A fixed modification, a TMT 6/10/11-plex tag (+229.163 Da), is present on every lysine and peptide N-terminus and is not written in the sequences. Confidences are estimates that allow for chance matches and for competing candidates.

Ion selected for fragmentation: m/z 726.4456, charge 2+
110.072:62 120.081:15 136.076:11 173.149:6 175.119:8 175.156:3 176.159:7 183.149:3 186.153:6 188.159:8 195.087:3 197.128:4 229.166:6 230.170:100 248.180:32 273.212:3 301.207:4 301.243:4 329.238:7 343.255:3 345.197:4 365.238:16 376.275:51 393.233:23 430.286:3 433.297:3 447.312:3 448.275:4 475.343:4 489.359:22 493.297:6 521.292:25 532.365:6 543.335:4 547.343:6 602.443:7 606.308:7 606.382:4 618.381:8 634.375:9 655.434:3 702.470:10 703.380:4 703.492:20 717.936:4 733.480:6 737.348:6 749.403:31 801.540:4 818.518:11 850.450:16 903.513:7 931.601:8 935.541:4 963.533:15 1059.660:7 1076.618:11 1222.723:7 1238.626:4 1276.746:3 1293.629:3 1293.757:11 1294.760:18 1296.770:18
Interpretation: YQLDTLLK (confidence 0.99)
Modifications: only the fixed ones
Chemical formula: C62[13C]8H116N12[15N]2O18
Mass error: -2.4 ppm
Share of listed intensity explained: 54%
From protein: Nebulin (NEB, F6U1P4)
Taxon: Equus caballus
Ions assigned: 136.08 [immonium Y], 230.17 [tag ion], 365.24 [a1], 376.28 [y1], 393.23 [b1], 489.36 [y2], 493.30 [a2], 521.29 [b2], 602.44 [y3], 606.38 [a3], 634.38 [b3], 703.49 [y4], 717.94 [p-NH3 2+], 749.40 [b4], 818.52 [y5], 850.45 [b5], 931.60 [y6], 935.54 [a6], 963.53 [b6], 1059.66 [y7], 1076.62 [b7]

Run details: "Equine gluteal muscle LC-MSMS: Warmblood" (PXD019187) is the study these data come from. The sample was sourced from Equus caballus. Experimental condition: strain: Warmblood; material: gluteus medius muscle; mixed groups: myofibrillar myopathy and control horses in one TMT10 set; extract: RIPA buffer protein extract, tryptic peptides. Protease: trypsin. Acquired on Q Exactive HF.